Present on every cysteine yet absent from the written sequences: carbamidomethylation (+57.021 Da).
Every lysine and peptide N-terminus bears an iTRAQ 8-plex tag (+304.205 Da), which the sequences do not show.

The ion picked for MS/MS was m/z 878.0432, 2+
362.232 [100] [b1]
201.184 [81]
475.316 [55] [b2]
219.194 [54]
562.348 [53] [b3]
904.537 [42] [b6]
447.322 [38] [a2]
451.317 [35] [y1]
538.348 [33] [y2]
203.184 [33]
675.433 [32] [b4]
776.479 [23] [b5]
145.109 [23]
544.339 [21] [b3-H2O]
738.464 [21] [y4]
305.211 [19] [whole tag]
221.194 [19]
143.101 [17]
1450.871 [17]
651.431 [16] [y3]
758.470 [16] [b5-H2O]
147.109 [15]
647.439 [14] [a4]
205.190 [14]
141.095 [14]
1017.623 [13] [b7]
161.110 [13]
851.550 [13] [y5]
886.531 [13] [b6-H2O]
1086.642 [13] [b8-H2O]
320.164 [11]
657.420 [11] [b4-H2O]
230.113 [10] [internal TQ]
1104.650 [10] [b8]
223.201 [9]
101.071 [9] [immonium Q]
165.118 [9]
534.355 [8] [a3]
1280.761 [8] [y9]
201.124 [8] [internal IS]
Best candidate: GISLTQLSLSK
Confidence: confident
Mods: only the fixed ones; Calculated monoisotopic mass: 1754.0763 Da; Matched intensity: 66%; Bond coverage: 10 of 10; Observed mass: 1754.072 Da

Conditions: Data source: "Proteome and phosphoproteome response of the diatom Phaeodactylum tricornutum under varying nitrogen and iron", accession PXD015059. The material is from Phaeodactylum tricornutum. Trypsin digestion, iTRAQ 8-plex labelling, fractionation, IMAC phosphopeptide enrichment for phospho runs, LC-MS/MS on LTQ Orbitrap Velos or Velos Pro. Conditions of this sample: material: cells. The sample was digested using trypsin. Measurements were performed with LTQ Orbitrap Velos as the instrument.